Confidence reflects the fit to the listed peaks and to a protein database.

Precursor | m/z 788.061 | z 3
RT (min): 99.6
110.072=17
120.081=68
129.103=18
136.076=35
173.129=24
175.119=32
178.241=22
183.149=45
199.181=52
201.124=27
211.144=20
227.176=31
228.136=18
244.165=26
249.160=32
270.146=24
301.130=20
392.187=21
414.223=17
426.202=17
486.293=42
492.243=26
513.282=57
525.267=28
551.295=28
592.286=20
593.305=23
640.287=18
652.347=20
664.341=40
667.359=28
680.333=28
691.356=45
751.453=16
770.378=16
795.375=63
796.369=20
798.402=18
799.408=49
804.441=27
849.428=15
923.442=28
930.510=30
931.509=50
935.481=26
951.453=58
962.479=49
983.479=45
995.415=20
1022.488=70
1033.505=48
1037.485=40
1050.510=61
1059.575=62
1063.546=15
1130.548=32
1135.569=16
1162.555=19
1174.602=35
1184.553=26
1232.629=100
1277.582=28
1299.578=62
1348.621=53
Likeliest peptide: HYLVPGMQGFPIAGVDEFTAGR
P(correct): 99%
Elemental formula: C108H160N28O30S
Share of listed intensity explained: 32%
Backbone bonds with an ion: 12 of 21
Observed mass: 2361.161 Da
Cleavage: one end was not made by the enzyme
Annotated peaks: 175.119 y1 | 551.295 y5 | 680.333 y6 | 951.453 y9 | 1022.488 y10 | 1135.569 y11 | 1232.629 y12 | 301.130 b2 | 513.282 b4 | 667.359 b6 | 798.402 b7 | 983.479 b9 | 492.243 b9^2+ | 1130.548 b10 | 228.136 internal-AGV | 110.072 Imm-H | 120.081 Imm-F | 136.076 Imm-Y

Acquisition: Taxon: Moorella thermoacetica ATCC 39073. Recorded for this sample: strain: ATCC 39073. Digest: trypsin. The instrument in this experiment was Orbitrap Fusion Lumos; ions were fragmented by HCD.